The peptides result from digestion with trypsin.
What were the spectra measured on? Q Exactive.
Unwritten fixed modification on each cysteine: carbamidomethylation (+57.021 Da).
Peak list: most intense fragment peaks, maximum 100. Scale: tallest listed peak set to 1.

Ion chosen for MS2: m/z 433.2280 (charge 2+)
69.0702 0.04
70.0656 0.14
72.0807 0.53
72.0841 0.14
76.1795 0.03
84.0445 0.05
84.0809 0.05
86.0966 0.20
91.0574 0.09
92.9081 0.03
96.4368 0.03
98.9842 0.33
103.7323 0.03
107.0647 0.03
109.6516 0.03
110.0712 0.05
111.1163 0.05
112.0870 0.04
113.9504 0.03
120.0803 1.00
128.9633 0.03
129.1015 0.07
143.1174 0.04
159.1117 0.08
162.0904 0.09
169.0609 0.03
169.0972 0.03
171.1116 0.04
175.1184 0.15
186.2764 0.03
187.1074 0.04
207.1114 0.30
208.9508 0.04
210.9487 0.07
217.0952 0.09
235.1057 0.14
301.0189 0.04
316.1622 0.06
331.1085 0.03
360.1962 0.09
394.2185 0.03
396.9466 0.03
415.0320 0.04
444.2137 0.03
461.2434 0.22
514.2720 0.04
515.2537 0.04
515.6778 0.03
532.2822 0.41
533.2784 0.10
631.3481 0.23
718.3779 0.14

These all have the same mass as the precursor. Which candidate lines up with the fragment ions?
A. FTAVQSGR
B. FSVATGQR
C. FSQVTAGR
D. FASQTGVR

B, peptide FSVATGQR.

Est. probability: 99%
Interpreted peaks: 72.0807 [immonium V] | 84.0445 [immonium Q-NH3] | 112.0870 [immonium R-NH3] | 120.0803 [immonium F] | 143.1174 [VA-CO internal] | 159.1117 [SV-CO internal] | 169.0972 [SV-H2O internal] | 171.1116 [VA internal] | 175.1184 [y1] | 187.1074 [SV internal] | 207.1114 [a2] | 217.0952 [b2-H2O] | 235.1057 [b2] | 316.1622 [b3-H2O] | 360.1962 [y3] | 444.2137 [y4-NH3] | 461.2434 [y4] | 514.2720 [y5-H2O] | 515.2537 [y5-NH3] | 532.2822 [y5] | 631.3481 [y6] | 718.3779 [y7]